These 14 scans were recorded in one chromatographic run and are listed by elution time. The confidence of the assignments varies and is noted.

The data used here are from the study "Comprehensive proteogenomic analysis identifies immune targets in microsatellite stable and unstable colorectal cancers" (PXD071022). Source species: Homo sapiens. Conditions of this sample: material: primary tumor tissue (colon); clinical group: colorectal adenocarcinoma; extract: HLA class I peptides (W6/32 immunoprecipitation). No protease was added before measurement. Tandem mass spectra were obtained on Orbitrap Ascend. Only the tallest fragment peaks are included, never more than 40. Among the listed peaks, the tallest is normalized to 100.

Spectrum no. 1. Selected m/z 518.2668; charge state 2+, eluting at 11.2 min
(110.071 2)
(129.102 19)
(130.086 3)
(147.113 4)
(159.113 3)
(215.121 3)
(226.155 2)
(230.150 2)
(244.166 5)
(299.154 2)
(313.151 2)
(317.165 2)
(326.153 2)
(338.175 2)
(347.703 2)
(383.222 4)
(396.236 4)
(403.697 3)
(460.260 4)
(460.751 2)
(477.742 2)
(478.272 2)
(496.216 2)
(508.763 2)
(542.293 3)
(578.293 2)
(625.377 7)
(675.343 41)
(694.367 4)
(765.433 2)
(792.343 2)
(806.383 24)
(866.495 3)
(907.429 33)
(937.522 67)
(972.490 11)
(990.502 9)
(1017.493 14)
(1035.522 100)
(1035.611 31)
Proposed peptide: KTMPNTTSR - confident
Cleavages seen: 4 of 8; Organism: Homo sapiens; Residues the ladder does not order: N5-R9
Marked peaks: 1035.52 (precursor), 675.34 (y6), 907.43 (y8), 806.38 (y7), 403.70 (y7^2+), 230.15 (b2), 313.15 (int PNT), 578.29 (y5), 338.18 (y6^2+)

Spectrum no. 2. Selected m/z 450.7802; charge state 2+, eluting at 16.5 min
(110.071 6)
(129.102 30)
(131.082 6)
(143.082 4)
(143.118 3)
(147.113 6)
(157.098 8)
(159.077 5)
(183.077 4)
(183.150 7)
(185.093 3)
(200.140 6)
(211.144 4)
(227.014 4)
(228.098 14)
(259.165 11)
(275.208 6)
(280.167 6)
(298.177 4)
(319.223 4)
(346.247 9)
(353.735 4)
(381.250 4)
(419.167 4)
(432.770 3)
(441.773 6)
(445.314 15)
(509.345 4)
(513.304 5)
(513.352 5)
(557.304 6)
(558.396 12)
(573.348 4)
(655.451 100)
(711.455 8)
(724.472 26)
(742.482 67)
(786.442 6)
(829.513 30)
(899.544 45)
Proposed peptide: ASSPLVAKK - confident
Cleavages seen: 8 of 8; Organism: Homo sapiens; Residues the ladder does not order: none
Marked peaks: 655.45 (y6), 742.48 (y7), 129.10 (y1-H2O), 829.51 (y8), 724.47 (y7-H2O), 445.31 (y4), 228.10 (b3-H2O), 558.40 (y5), 346.25 (y3), 157.10 (int SP-CO), 183.15 (int PL-CO), 147.11 (y1), 275.21 (y2), 131.08 (a2), 441.77 (precursor-H2O^2+), 280.17 (int SPL-H2O), 200.14 (int AK), 159.08 (b2), 381.25 (int PLVA), 509.35 (int PLVAK), 211.14 (int PL), 298.18 (int SPL), 185.09 (int SP)

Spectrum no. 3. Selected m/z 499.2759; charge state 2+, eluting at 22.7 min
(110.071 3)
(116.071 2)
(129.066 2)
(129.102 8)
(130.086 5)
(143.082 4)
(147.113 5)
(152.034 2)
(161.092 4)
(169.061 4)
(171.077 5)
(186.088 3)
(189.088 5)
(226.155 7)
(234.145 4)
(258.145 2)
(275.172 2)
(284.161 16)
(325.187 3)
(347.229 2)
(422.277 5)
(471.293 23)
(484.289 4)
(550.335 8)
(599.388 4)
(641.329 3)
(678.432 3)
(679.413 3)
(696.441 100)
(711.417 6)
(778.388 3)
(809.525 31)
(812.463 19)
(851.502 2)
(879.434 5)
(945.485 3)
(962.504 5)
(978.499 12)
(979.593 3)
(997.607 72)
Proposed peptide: GQTNIHLSK - probable
Cleavages seen: 6 of 8; Organism: Homo sapiens; Residues the ladder does not order: G1-Q2, N4-I5
Marked peaks: 812.46 (y7), 129.10 (y1-H2O), 711.42 (y6), 147.11 (y1), 130.09 (y1-NH3), 234.15 (y2), 484.29 (y4), 169.06 (b2-NH3), 110.07 (Imm-H), 186.09 (b2), 347.23 (y3)
Probable co-eluting peptide: STLPKPVQK, 2+, precursor 499.31. Ions: 189.09 (b2), 275.17 (y2), 471.29 (y4), 599.39 (y5), 696.44 (y6), 809.53 (y7), 851.50 (b8)

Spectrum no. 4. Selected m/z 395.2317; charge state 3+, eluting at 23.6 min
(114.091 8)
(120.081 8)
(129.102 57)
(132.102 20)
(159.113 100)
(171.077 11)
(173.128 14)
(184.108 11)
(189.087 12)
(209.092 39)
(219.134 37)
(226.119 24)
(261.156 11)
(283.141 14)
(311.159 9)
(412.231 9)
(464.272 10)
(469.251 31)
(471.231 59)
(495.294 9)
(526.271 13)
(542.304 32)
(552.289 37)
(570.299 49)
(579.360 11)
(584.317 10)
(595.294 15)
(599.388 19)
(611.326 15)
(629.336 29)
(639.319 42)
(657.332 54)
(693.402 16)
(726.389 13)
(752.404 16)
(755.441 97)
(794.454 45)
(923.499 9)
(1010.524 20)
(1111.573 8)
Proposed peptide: SVNKPGQLVNK - possible
Marked peaks: 159.11 (a2), 755.44 (y7), 129.10 (y1-H2O), 283.14 (b3-H2O), 261.16 (y2), 495.29 (int PGQLV)

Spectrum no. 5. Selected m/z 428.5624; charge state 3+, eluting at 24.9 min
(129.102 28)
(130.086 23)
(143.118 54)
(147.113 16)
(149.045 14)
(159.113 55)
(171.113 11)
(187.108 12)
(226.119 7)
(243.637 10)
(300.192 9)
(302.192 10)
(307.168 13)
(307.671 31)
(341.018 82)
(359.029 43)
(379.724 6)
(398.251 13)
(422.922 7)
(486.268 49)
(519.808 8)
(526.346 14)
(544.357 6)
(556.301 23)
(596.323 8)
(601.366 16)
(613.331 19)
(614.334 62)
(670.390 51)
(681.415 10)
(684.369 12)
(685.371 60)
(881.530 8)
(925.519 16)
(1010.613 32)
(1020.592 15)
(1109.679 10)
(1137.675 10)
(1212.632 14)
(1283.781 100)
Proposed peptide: ATDDSLHQLRK - probable
Cleavages seen: 6 of 10; Organism: Homo sapiens; Residues the ladder does not order: S5-L6, Q8-R10
Marked peaks: 129.10 (y1-H2O), 130.09 (y1-NH3), 556.30 (y9^2+), 147.11 (y1), 1212.63 (y10), 526.35 (y4-H2O), 681.42 (y5), 881.53 (y7), 544.36 (y4)

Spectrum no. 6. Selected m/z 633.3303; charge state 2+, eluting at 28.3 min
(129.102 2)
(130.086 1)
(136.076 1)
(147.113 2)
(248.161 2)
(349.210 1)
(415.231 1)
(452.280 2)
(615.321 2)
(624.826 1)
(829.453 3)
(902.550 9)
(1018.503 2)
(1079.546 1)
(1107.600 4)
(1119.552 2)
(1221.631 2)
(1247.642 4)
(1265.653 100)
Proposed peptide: GTMQERITTTK - probable
Cleavages seen: 3 of 10; Organism: Homo sapiens; Residues the ladder does not order: G1-T8
Marked peaks: 1265.65 (precursor), 1119.55 (b10), 129.10 (y1-H2O), 147.11 (y1), 1018.50 (b9), 248.16 (y2), 349.21 (y3), 130.09 (y1-NH3)

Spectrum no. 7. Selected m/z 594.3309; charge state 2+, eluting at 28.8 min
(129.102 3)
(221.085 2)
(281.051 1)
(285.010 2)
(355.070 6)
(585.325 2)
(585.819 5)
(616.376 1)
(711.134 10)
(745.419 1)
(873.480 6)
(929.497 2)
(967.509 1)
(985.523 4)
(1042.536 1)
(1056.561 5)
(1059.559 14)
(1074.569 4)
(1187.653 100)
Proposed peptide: KWQERKEAL - confident
Cleavages seen: 6 of 8; Organism: Homo sapiens; Residues the ladder does not order: R5-E7
Marked peaks: 1187.65 (precursor), 1059.56 (y8), 873.48 (y7), 585.82 (precursor-NH3^2+), 1056.56 (b8), 985.52 (b7), 585.33 (precursor-H2O^2+), 967.51 (b7-H2O), 1042.54 (y8-NH3), 616.38 (y5), 745.42 (y6)

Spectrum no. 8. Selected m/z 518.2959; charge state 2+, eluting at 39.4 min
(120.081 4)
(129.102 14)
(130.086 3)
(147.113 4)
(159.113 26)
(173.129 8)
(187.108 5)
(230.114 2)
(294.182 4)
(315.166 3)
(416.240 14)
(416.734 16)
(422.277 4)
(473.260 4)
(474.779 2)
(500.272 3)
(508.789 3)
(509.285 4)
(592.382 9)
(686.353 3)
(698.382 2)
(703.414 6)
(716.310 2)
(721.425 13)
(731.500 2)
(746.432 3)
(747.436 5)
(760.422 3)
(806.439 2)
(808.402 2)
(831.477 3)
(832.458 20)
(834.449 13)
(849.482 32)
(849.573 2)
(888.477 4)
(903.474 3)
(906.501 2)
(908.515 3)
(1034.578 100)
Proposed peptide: SVQEGIKFK - confident
Cleavages seen: 7 of 8; Organism: Homo sapiens; Residues the ladder does not order: G5-I6
Marked peaks: 849.48 (y7), 159.11 (a2), 832.46 (y7-NH3), 416.73 (y7-NH3^2+), 129.10 (y1-H2O), 416.24 (y7-H2O^2+), 721.43 (y6), 592.38 (y5), 703.41 (y6-H2O), 187.11 (b2), 294.18 (y2), 147.11 (y1), 120.08 (Imm-F), 509.29 (precursor-H2O^2+), 422.28 (y3), 130.09 (y1-NH3), 315.17 (b3), 831.48 (y7-H2O), 474.78 (y8^2+)

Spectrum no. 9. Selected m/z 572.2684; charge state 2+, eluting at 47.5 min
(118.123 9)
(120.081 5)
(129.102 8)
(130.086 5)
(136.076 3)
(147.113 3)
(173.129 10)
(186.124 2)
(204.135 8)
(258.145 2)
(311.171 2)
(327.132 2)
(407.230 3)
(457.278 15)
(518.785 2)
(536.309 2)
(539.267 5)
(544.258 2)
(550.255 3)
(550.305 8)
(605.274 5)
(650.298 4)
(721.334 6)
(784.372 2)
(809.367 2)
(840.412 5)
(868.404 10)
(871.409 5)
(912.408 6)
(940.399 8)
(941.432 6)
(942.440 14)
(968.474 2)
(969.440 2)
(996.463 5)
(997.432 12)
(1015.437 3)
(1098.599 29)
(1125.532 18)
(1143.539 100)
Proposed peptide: TTMRDFGMGK - confident
Cleavages seen: 5 of 9; Organism: Homo sapiens; Residues the ladder does not order: M3-D5, F6-G7
Marked peaks: 1143.54 (precursor), 997.43 (b9), 129.10 (y1-H2O), 940.40 (b8), 204.14 (y2), 941.43 (y8), 912.41 (a8), 120.08 (Imm-F), 130.09 (y1-NH3), 539.27 (y5), 605.27 (b5), 147.11 (y1), 186.12 (y2-H2O), 809.37 (b7)

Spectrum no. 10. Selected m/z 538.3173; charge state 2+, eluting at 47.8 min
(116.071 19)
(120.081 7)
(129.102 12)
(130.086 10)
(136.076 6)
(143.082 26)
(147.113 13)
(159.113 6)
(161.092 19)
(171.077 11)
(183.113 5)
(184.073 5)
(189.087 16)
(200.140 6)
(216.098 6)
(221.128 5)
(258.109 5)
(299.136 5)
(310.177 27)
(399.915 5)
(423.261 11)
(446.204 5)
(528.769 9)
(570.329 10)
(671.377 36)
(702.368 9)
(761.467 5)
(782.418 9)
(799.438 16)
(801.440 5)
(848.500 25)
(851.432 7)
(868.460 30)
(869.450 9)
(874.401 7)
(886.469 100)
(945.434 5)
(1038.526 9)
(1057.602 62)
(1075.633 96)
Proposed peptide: QVSPRITFK - probable
Cleavages seen: 3 of 8; Organism: Homo sapiens; Residues the ladder does not order: Q1-V2, P4-F8
Marked peaks: 848.50 (y7), 147.11 (y1), 129.10 (y1-H2O), 130.09 (y1-NH3), 120.08 (Imm-F), 200.14 (a2), 761.47 (y6)
Probable co-eluting peptide: STSQTFIYK, 2+, precursor 537.78. Ions: 189.09 (b2), 310.18 (y2), 423.26 (y3), 570.33 (y4), 671.38 (y5), 799.44 (y6), 886.47 (y7)

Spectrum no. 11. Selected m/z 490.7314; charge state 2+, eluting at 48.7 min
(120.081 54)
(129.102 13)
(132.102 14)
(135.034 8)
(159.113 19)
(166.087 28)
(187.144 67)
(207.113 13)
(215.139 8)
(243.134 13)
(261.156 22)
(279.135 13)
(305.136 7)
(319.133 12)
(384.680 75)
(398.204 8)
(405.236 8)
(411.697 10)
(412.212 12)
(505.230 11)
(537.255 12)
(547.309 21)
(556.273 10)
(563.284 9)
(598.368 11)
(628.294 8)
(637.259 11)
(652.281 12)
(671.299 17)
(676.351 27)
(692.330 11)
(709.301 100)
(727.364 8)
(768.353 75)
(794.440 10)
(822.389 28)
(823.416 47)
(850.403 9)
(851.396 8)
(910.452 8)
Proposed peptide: GTIGDMMQK - confident
Cleavages seen: 4 of 8; Organism: Homo sapiens; Residues the ladder does not order: G1-T2, M6-K9
Marked peaks: 709.30 (y6), 822.39 (y7), 129.10 (y1-H2O), 537.26 (y4), 652.28 (y5), 411.70 (y7^2+)

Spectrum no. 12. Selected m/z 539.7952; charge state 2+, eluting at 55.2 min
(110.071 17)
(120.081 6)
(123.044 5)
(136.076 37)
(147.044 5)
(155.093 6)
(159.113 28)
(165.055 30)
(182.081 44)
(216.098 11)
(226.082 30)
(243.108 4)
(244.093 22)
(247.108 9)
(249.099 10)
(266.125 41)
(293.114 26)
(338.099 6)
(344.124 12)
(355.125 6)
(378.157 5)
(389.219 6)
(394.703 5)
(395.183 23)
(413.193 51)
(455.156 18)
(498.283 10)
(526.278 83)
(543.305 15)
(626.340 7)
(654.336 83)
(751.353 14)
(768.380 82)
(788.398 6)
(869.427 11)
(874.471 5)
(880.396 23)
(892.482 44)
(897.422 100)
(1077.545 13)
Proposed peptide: SVGTEMIITK - possible
Marked peaks: 892.48 (y8), 159.11 (a2), 874.47 (y8-H2O)
Probable co-eluting peptide: HQFLQNEY, 2+, precursor 539.75. Ions: 182.08 (y1), 266.13 (b2), 413.19 (b3), 526.28 (b4), 654.34 (b5), 768.38 (b6), 897.42 (b7)

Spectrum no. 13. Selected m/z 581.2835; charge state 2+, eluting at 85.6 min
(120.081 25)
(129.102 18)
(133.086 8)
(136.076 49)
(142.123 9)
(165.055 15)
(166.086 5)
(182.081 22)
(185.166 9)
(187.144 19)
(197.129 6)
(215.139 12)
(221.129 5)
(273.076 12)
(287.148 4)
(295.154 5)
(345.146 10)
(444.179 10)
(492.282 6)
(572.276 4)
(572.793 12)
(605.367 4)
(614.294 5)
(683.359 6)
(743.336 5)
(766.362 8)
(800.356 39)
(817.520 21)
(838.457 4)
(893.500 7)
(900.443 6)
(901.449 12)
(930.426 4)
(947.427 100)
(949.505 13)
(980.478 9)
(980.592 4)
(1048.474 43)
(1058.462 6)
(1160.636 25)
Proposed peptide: ITFGERFEY - confident
Cleavages seen: 6 of 8; Organism: Homo sapiens; Residues the ladder does not order: R6-E8
Marked peaks: 947.43 (y7), 136.08 (Imm-Y), 1048.47 (y8), 800.36 (y6), 120.08 (Imm-F), 182.08 (y1), 187.14 (a2), 215.14 (b2), 980.48 (b8), 197.13 (b2-H2O), 743.34 (y5), 614.29 (y4), 572.28 (precursor-H2O^2+)

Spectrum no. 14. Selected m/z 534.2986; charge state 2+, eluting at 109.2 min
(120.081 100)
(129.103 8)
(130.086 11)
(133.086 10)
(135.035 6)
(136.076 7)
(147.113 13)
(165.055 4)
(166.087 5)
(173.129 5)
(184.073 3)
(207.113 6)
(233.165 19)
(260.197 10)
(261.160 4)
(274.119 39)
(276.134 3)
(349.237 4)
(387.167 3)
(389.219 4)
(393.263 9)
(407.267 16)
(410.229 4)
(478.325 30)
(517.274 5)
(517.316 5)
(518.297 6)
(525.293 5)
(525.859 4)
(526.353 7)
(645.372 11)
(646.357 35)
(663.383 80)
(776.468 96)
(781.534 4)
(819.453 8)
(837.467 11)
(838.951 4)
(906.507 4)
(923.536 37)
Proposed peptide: GSFLQQFLK - confident
Cleavages seen: 6 of 8; Organism: Homo sapiens; Residues the ladder does not order: G1-S2
Marked peaks: 120.08 (Imm-F), 776.47 (y6), 663.38 (y5), 274.12 (b3-H2O), 923.54 (y7), 646.36 (y5-NH3), 233.17 (int FL-CO), 407.27 (y3), 147.11 (y1), 130.09 (y1-NH3), 260.20 (y2), 129.10 (y1-H2O), 518.30 (y4-NH3), 525.29 (precursor-H2O^2+), 517.27 (int FLQQ), 517.32 (y4-H2O), 389.22 (int FLQ), 261.16 (int FL), 906.51 (y7-NH3), 276.13 (int QF)